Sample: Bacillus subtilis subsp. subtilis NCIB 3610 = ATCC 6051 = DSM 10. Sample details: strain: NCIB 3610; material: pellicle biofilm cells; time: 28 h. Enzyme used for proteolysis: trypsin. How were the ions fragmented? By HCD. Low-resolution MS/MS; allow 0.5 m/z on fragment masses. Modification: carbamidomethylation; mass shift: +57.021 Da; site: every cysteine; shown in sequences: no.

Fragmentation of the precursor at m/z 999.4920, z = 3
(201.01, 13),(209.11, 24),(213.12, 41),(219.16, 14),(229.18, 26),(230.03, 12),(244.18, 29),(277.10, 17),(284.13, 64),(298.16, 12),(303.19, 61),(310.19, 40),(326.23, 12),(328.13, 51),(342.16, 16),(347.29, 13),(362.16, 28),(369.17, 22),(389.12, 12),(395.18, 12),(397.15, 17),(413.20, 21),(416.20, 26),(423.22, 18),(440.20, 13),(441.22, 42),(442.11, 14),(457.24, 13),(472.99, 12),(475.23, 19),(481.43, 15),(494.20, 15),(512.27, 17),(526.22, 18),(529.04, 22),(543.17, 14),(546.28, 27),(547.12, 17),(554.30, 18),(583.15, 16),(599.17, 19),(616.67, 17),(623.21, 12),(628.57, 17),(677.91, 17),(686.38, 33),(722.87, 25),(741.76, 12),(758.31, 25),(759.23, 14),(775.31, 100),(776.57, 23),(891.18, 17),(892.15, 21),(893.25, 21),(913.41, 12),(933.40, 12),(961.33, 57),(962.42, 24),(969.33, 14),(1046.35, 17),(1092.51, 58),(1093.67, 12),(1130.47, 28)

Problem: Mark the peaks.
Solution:
ion	m/z
y2	303.19
y6	775.31
y7	961.33
y7 2+	481.43
y8	1092.51
b2	219.16
b3	347.29
b8	933.40
b9	1046.35
b13 2+	722.87
b4-H2O	416.20
b14 2+ or y6-NH3	758.31
y7 M+1	962.42
y8 M+1	1093.67

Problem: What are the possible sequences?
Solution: AFQSIKEELGEPDAILYMWPMEDKR (0.99)

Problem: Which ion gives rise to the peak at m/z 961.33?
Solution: mz=961.33; ion=y7; description=the last 7 residues (WPMEDKR), charge 1+

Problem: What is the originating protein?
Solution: Polyketide synthase PksM (pksM, P40872), residues 3003 to 3027.

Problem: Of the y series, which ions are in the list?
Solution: y2, y6, y7 and y8.